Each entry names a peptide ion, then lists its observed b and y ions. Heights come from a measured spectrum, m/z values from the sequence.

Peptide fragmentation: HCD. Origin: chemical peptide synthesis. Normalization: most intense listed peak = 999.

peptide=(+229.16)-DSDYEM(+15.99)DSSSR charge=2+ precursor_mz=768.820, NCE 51
175.1190  400 [y(1)+]
262.1510  150 [y(2)+]
345.1971  290 [b(1)+]
349.1830  100 [y(3)+]
432.2292  100 [b(2)+]
436.2150  490 [y(4)+]
547.2561  999 [b(3)+]
551.2420  50 [y(5)+]
710.3195  190 [b(4)+]
839.3621  130 [b(5)+]

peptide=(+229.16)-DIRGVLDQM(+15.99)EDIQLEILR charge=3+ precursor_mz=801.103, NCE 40
175.1190  300 [y(1)+]
288.2030  60 [y(2)+]
307.6948  60 [b(3)++]
322.2105  20 [y(5)++]
336.2055  40 [b(4)++]
345.1971  260 [b(1)+]
385.7397  50 [b(5)++]
386.2398  10 [y(6)++]
401.2871  150 [y(3)+]
442.2818  60 [b(6)++]
442.7818  20 [y(7)++]
458.2812  40 [b(2)+]
499.7953  999 [b(7)++]
500.2953  350 [y(8)++]
530.3297  90 [y(4)+]
563.8245  140 [b(8)++]
614.3823  20 [b(3)+]
637.3422  20 [b(9)++]
643.4138  130 [y(5)+]
671.4038  10 [b(4)+]
701.8635  20 [b(10)++]
759.3770  140 [b(11)++]
759.8771  90 [y(12)++]
770.4722  30 [b(5)+]
771.4723  180 [y(6)+]
815.9190  40 [b(12)++]
816.4191  30 [y(13)++]
865.9533  10 [y(14)++]
879.9483  60 [b(13)++]
883.5563  20 [b(6)+]
884.5564  350 [y(7)+]
936.4904  10 [b(14)++]
998.5832  110 [b(7)+]
999.5833  180 [y(8)+]
1001.0117  10 [b(15)++]
1126.6418  40 [b(8)+]
1128.6259  140 [y(9)+]

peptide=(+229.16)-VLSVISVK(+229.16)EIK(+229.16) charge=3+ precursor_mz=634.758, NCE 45
329.2386  999 [b(1)+]
376.2757  609 [y(1)+]
442.3227  490 [b(2)+]
488.3338  80 [y(4)++]
489.3598  410 [y(2)+]
529.3547  839 [b(3)+]
537.8680  60 [y(5)++]
581.3840  160 [y(6)++]
618.4024  330 [y(3)+]
628.4232  539 [b(4)+]
637.9260  90 [y(7)++]
642.9364  80 [b(8)++]
687.4603  40 [y(8)++]
707.4577  120 [b(9)++]
730.9763  90 [y(9)++]
741.5072  360 [b(5)+]
763.9998  20 [b(10)++]
787.5183  130 [y(10)++]
828.5392  280 [b(6)+]
927.6076  60 [b(7)+]
975.6603  160 [y(4)+]
1074.7288  60 [y(5)+]
1161.7607  170 [y(6)+]
1274.8448  80 [y(7)+]
1373.9132  20 [y(8)+]
1460.9452  20 [y(9)+]
1574.0293  20 [y(10)+]